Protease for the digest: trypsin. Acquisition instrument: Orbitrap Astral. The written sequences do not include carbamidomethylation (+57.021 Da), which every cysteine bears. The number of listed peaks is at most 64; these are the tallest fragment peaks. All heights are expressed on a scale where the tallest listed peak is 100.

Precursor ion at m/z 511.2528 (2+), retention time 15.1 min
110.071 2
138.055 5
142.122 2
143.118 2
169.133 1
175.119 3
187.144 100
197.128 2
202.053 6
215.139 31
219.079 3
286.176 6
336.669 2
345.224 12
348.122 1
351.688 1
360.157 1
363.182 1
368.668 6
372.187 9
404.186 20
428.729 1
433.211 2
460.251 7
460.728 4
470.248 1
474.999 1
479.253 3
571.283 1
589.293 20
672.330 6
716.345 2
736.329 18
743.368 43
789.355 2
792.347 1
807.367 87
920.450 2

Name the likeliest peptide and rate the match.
{"TIAM(+15.99)EDGLR": "99%"}

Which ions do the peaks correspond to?
175.12 = y1; 187.14 = a2; 197.13 = b2-H2O; 215.14 = b2; 219.08 = int(AM(+15.99)); 286.18 = b3; 336.67 = y6-CH4SO 2+; 345.22 = y3; 348.12 = int(AM(+15.99)E); 360.16 = y6-NH3 2+; 368.67 = y6 2+; 372.19 = y7-CH4SO 2+; 404.19 = y7 2+; 428.73 = y8-CH4SO 2+; 433.21 = b4; 460.25 = y4; 460.73 = y8 2+; 479.25 = precursor-CH4SO 2+; 571.28 = y5-H2O; 589.29 = y5; 672.33 = y6-CH4SO; 736.33 = y6; 743.37 = y7-CH4SO; 789.36 = y7-H2O; 807.37 = y7; 920.45 = y8

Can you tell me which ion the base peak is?
Assignment for m/z 187.144: a2, i.e. the first 2 residues (TI), charge 1+, minus CO.

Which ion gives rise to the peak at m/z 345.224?
Peak at m/z 345.224, assigned y3: the last 3 residues (GLR), charge 1+.

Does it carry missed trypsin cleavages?
Zero.

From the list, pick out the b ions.
b2, b3 and b4.